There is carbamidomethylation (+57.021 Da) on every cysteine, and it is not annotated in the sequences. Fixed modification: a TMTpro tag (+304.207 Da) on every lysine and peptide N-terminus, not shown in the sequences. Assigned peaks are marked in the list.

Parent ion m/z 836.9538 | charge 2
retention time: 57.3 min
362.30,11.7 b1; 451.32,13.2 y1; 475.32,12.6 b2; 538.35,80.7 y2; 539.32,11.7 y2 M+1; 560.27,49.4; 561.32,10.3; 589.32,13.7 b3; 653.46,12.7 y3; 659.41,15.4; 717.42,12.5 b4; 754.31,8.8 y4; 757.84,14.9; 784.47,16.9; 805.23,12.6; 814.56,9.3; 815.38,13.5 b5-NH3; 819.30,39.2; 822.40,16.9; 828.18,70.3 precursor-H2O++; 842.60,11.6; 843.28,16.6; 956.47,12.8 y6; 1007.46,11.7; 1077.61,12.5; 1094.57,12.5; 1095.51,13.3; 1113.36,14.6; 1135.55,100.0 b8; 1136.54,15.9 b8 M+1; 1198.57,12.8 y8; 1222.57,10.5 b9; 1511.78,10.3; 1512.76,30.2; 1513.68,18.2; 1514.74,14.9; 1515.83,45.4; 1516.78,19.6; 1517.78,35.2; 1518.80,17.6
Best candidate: GLNQDSTDSK
Reliability: 99%
Elemental formula: C57[13C]14H119N15[15N]4O26 | Error: +0.3 ppm | Cleavages seen: 8 of 9 | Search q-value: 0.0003 | Source protein: Eukaryotic translation initiation factor 2D (EIF2D, P41214) | Neutral mass: 1671.893 Da

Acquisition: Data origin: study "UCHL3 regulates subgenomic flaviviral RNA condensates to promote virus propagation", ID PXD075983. Material from Homo sapiens was analysed. The sample: strain: HEK293; material: streptavidin pulldown of cell lysate; extract: biotinylated proteins (BASU proximity labelling, streptavidin enrichment); mixed conditions: ZIKV sfRNA-BoxB or control RNA motif, Zika virus or mock infection. The sample was digested using trypsin. The measurements used Q Exactive HF as the mass spectrometer and CID for fragmentation. Fragment m/z values are accurate only to about 0.5.